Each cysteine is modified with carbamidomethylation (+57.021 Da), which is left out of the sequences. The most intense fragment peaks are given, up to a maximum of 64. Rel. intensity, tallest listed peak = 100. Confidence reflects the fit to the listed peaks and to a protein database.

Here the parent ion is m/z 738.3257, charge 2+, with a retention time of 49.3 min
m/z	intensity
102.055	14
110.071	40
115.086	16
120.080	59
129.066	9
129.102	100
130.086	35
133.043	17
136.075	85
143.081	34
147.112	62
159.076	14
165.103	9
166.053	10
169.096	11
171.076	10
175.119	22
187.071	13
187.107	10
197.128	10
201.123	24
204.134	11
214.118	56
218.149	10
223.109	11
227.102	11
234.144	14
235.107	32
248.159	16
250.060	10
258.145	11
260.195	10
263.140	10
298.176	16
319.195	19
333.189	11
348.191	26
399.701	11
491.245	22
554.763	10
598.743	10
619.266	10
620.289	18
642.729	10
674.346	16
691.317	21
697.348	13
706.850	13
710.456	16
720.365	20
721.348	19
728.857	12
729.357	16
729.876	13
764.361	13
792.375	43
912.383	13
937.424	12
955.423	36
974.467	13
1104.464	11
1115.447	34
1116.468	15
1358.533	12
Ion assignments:
| m/z | ion |
|---|---|
| 147.112 | y1 +K |
| 248.159 | y2 +T |
| 319.195 | y3 +A |
| 491.245 | y5 +GD |
| 620.289 | y6 +E |
| 691.317 | y7 +A |
| 792.375 | y8 +T |
| 955.423 | y9 +Y |
| 1115.447 | y10 +C |
| 143.081 | b2 +AA |
| 214.118 | b3 +A |
| 129.102 | y1-H2O |
| 130.086 | y1-NH3 |
| 937.424 | y9-H2O |
| 115.086 | a2 |
| 159.076 | EG-CO internal |
| 187.071 | EG internal |
| 102.055 | Imm-E |
| 120.080 | Imm-F |
| 133.043 | Imm-C(cam) |
| 136.075 | Imm-Y |
Top candidate: AAAFCYTAEGDATK
Estimated probability: 99%
Modified residues: only the fixed ones
Theoretical neutral mass: 1474.6398 Da
Precursor mass error: -2.0 ppm
Share of listed intensity explained: 55%
Neutral mass: 1474.637 Da
Stretches of unproven order: G10-D11

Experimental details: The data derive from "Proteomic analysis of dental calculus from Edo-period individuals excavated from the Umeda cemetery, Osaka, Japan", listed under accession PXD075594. Sample conditions: organism: Homo sapiens; material: dental calculus (archaeological). The peptides result from digestion with trypsin. Setup: Q Exactive Plus, HCD.